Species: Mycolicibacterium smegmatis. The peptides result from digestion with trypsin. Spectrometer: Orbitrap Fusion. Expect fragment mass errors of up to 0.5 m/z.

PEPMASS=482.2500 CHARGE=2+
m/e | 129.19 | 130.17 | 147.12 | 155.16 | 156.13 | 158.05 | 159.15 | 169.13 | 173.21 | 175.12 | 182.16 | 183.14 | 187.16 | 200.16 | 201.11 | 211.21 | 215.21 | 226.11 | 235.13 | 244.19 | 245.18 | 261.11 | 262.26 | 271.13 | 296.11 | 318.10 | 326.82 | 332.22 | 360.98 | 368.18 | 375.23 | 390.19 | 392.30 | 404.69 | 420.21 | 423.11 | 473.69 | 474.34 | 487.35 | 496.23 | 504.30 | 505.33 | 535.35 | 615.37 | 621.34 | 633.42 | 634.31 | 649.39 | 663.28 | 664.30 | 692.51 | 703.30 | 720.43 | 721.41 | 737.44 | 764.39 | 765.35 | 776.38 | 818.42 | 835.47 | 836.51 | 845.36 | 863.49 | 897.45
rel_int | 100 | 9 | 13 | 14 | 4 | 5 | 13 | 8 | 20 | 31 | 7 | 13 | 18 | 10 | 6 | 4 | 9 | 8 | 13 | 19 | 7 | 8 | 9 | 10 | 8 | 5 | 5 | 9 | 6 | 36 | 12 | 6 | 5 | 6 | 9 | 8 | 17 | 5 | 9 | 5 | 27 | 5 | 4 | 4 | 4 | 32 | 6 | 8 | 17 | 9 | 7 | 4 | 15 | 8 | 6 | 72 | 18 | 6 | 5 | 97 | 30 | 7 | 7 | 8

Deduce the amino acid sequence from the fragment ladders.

The precursor m/z of 482.2500 at charge 2+ translates to a neutral mass of 962.485 Da.

y ladder (C-terminus first), start = water + proton (19.018):
y1 175.12: +156.10 = R
y2 262.26: +87.14 = S
y3 375.23: +112.97 = L/I
y4 504.30: +129.07 = E
y5 633.42: +129.12 = E
y6 764.39: +130.97 = M
y7 835.47: +71.08 = A
Last y ion to MH+: 128.02 = K/Q

matched_peptide = KAMEELSR; calculated_mass = 962.486 Da. Caveat: nothing in these steps tells L from I or K from Q.

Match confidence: very high
Peak identities: 158.05 (y1-NH3); 175.12 (y1); 182.16 (b2-H2O); 183.14 (b2-NH3); 200.16 (b2); 244.19 (y2-H2O); 262.26 (y2); 375.23 (y3); 504.30 (y4); 505.33 (y4 M+1); 615.37 (y5-H2O); 633.42 (y5); 634.31 (y5 M+1); 764.39 (y6); 765.35 (y6 M+1); 818.42 (y7-NH3); 835.47 (y7); 836.51 (y7 M+1)